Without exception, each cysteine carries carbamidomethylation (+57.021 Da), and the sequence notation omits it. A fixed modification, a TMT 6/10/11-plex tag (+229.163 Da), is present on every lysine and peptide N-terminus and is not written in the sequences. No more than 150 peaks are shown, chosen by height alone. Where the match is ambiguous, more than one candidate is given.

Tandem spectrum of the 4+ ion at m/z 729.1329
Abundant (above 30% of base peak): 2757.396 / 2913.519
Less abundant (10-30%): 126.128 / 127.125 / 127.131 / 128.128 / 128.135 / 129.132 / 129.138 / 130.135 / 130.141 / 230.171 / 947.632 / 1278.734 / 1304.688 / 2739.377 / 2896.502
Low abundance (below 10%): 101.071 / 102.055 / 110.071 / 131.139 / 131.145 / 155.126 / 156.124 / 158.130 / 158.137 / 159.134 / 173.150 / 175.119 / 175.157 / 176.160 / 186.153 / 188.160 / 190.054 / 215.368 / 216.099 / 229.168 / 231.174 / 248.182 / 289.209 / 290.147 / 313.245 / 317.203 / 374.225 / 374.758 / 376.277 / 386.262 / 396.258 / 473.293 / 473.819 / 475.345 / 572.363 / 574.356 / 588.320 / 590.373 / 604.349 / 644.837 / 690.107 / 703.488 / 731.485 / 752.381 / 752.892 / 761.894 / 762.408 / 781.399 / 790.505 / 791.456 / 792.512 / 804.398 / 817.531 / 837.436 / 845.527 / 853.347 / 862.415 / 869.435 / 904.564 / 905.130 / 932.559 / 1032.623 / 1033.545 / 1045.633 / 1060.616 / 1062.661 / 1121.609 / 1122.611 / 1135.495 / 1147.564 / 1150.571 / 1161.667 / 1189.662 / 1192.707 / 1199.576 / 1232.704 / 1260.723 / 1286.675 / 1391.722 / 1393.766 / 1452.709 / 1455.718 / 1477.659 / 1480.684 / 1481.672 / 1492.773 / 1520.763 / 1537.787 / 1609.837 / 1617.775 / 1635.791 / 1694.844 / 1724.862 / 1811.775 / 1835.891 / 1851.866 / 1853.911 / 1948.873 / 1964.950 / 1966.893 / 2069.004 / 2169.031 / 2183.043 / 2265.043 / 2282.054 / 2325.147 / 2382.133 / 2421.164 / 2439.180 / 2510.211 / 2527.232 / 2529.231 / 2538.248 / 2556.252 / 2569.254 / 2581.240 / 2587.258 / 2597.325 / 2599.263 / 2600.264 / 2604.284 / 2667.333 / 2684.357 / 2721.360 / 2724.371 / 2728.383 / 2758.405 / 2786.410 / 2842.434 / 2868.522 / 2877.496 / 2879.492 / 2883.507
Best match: SGKNSQEDSEDSEDKDVK (almost certain, 99%)
Mods: only the fixed ones
Formula: C109[13C]16H205N27[15N]4O47
Precursor mass error: +0.1 ppm
Explained intensity: 71%
Backbone bonds with an ion: 16 of 17
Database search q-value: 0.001
Protein: Nuclear ubiquitous casein and cyclin-dependent kinase substrate 1 (NUCKS1, Q9H1E3)
Ion assignments:
parent+: 2913.519
tag reporter: 129.132
tag reporter: 130.141
tag reporter: 128.128
tag reporter: 127.125
tag reporter: 127.131
tag reporter: 130.135
tag reporter: 129.138
tag reporter: 126.128
b8+: 1304.688
tag ion: 230.171
y4+: 947.632
tag reporter: 128.135
y7+: 1278.734
b11+: 1635.791
y2+: 475.345
b16+: 2439.180
y10+: 1609.837
b14+: 1966.893
y1+: 376.277
b7+: 1189.662
a6+: 1032.623
b6+: 1060.616
y3+: 590.373
y5+: 1062.661
y11+: 1724.862
b10+: 1520.763
y8+: 1393.766
b4+: 845.527
a7+: 1161.667
y17+: 2597.325
b5+: 932.559
y12+: 1853.911
b17+: 2538.248
a5+: 904.564
tag ion isotope: 231.174
b1+: 317.203
b9+: 1391.722
b11-H2O+: 1617.775
b3+: 731.485
tag reporter: 131.145
b13+: 1851.866
a10+: 1492.773
a3+: 703.488
b16-H2O+: 2421.164
tag reporter: 131.139
y14+: 2069.004
y15+: 2183.043
a4+: 817.531
b14-H2O+: 1948.873
y12-H2O+: 1835.891
b8-H2O+: 1286.675
a1+: 289.209
y7-H2O+: 1260.723
y13-NH3+: 1964.950
y5-NH3+: 1045.633
b2+: 374.225
E immonium: 102.055
DKD internal: 588.320
y3-H2O+: 572.363
Q immonium: 101.071

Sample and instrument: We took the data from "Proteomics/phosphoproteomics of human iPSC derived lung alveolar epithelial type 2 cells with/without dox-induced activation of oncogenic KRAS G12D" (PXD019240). In terms of species, the sample is from Homo sapiens. Sample details: strain: iPSC line with NKX2-1 GFP and SFTPC tdTomato reporters; material: iPSC-derived alveolar epithelial type 2 cells; genotype: doxycycline-inducible KRAS G12D in AAVS1; extract: whole proteome; tmt mix: doxycycline vs vehicle. Digested with trypsin. Mass spectrometer: Q Exactive HF-X. These are deconvoluted peaks, so an ion of higher charge, the precursor included, can appear at its 1+ m/z.